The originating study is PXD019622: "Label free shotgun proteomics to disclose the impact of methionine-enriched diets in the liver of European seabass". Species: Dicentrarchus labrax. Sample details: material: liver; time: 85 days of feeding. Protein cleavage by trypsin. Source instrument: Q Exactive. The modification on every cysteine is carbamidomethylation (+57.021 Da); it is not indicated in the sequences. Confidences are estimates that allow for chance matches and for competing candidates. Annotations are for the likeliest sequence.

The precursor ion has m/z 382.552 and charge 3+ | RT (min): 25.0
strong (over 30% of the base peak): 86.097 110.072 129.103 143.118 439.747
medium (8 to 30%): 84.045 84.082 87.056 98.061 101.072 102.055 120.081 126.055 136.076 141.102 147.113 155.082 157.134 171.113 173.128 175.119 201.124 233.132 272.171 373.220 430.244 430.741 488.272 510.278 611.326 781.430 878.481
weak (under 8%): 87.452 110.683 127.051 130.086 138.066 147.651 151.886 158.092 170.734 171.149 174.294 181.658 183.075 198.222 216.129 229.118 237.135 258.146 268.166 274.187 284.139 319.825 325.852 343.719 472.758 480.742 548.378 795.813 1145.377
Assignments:
m/z 175.119: y1 +R
m/z 272.171: y2 +P
m/z 373.220: y3 +T
m/z 510.278: y4 +H
m/z 611.326: y5 +T
m/z 781.430: y7 +GL
m/z 878.481: y8 +P
m/z 439.747: y8++
m/z 488.272: y9++ +P
m/z 325.852: y9+++
m/z 171.113: b2 +VA
m/z 268.166: b3 +P
m/z 158.092: y1-NH3
m/z 430.741: y8-H2O++
m/z 143.118: a2
m/z 155.082: int(PG)
m/z 86.097: imm(L/I)
m/z 110.072: imm(H)
Candidate peptides:
1. VAPPGLTHTPR - 0.99
Modified residues: none | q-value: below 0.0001 | From protein: Sodium/potassium-transporting ATPase subunit beta (atp1b1b, A0A8C4GJA0) | Residues: 70-80 | Species: Dicentrarchus labrax | Observed mass: 1144.634 Da | Order not fixed by the main ion series: V1-A2, G5-L6